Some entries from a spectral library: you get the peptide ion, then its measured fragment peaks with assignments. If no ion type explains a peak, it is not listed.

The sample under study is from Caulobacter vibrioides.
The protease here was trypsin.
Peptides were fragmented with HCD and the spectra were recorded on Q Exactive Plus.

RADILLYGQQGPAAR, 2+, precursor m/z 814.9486
157.1083 134 y1-H2O
175.1189 370 y1
211.1187 45 b2-NH3
228.1451 51 b2
229.1300 46 y2-NH3
246.1557 91 y2
326.1458 83 b3-NH3
343.1723 999 b3
397.2172 94 y4-NH3
454.2410 99 y5-NH3
456.2549 113 b4
471.2666 90 y5
552.3152 45 b5-NH3
569.3373 99 b5
682.4234 125 b6
784.4070 94 y8
805.9444 84 p-H2O(2+)
806.4346 932 p-NH3(2+)
845.4872 150 b7
947.4770 156 y9
1030.5677 45 b9
1060.5575 91 y10
1158.6326 49 b10
1173.6472 92 y11
1215.6517 114 b11
1286.7213 463 y12
1384.7178 44 y13-NH3
1455.7688 111 y14-NH3
1472.7808 89 y14
1473.7887 92 y14 M+1
Certainty: firm, 99%

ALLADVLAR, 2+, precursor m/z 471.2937
72.0815 155 imm V
86.0971 999 imm L/I
157.1336 470 a2
175.1189 107 y1
185.1286 344 b2
298.2111 22 b3
359.2390 35 y3
458.3086 168 y4
573.3344 179 y5
644.3725 242 y6
757.4542 215 y7
Certainty: firm, 99%

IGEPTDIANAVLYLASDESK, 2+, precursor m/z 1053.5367
171.1128 177 b2
300.1563 239 b3
314.1327 537 int(PTD)
427.2194 174 int(PTDI)
565.2473 548 y5
613.2760 192 b6
636.2794 716 y6
749.3675 223 y7
912.4292 547 y8
1025.5095 600 y9
1124.5759 278 y10
1195.6172 570 y11
1309.6593 183 y12
1310.6653 262 y12 M+1
1380.6923 999 y13
Certainty: firm, 99%